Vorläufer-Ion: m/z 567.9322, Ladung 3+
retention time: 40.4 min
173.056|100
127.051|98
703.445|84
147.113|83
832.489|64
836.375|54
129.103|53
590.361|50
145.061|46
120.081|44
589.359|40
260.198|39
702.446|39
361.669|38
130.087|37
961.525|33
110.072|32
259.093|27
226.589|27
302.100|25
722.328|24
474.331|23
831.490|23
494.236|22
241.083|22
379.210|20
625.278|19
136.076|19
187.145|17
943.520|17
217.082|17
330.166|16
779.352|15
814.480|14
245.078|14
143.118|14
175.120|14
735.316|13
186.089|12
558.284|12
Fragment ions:
y8 836.375
imm. F 120.081
y6²⁺ 361.669
y6 722.328
y4 494.236
y3 379.210
y5 625.278
y7 779.352
y1 175.120
b11-H2O 735.316
Assignment: GGQGGAGGPGGLGGPMDFGR (confidence 90%)
Mods: none | Theoretical neutral mass: 1700.7689 Da | Precursor error: +3.4 ppm | Bond coverage: 7 of 19
Likely co-fragmented peptide: GDEELDTLIK (2+, m/z 566.79): y1 147.113, b2 173.056, y2 260.198, b3 302.100, y4 474.331, y5 589.359, y6 702.446, y7 831.490

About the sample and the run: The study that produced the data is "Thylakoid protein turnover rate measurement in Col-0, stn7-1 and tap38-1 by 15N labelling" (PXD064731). The sample derives from Arabidopsis thaliana. Experimental condition: strain: Col-0; genotype: wild type; treatment: 15N metabolic labelling. Proteolysis: trypsin. Instrument: Orbitrap Exploris 240; fragmentation: HCD.